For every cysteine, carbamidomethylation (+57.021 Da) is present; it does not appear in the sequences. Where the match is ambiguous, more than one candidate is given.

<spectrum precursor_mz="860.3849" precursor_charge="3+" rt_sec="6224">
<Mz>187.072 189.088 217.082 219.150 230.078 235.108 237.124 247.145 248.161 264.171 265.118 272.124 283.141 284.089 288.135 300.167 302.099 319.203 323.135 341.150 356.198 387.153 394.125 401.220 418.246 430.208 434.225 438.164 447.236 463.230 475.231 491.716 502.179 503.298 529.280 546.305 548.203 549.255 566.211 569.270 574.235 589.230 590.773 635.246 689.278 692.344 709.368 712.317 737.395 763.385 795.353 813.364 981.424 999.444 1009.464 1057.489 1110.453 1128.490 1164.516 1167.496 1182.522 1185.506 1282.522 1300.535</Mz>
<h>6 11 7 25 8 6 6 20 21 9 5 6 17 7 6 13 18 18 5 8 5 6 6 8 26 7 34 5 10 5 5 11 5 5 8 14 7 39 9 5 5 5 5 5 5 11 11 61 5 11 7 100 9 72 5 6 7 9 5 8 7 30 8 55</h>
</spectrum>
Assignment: VFK[+43.0058]QYANDNGVDGEWTYDDATK (0.90)
PTMs: carbamylation on K3
Monoisotopic mass: 2578.1248 Da
Error: +3.1 ppm
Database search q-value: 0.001
Neutral mass: 2578.133 Da
Residues the ladder does not order: V1-F2, A6-G10, D19-A20, T21-K22
Peak labels: 813.364 (y7); 999.444 (y8); 712.317 (y6); 1300.535 (y11); 549.255 (y5); 434.225 (y4); 1185.506 (y10); 418.246 (b3); 219.150 (a2); 248.161 (y2); 247.145 (b2); 302.099 (internal DGE); 546.305 (b4); 300.167 (internal K[+43.0058]Q); 709.368 (b5); 692.344 (b5-NH3); 491.716 (y8-NH3 2+); 763.385 (b6-NH3); 447.236 (internal FK[+43.0058]Q); 1128.490 (y9); 1282.522 (y11-H2O); 401.220 (b3-NH3); 230.078 (internal ND); 529.280 (b4-NH3); 1167.496 (y10-H2O); 795.353 (y7-H2O); 284.089 (internal DGE-H2O); 394.125 (internal YDD); 288.135 (internal WT); 187.072 (internal GE); 237.124 (internal TY-CO); 272.124 (internal GVD); 235.108 (internal YA); 463.230 (internal K[+43.0058]QY); 265.118 (internal TY); 590.773 (b10 2+)

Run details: The digestion used trypsin. Spectra were recorded on Q Exactive HF using HCD fragmentation.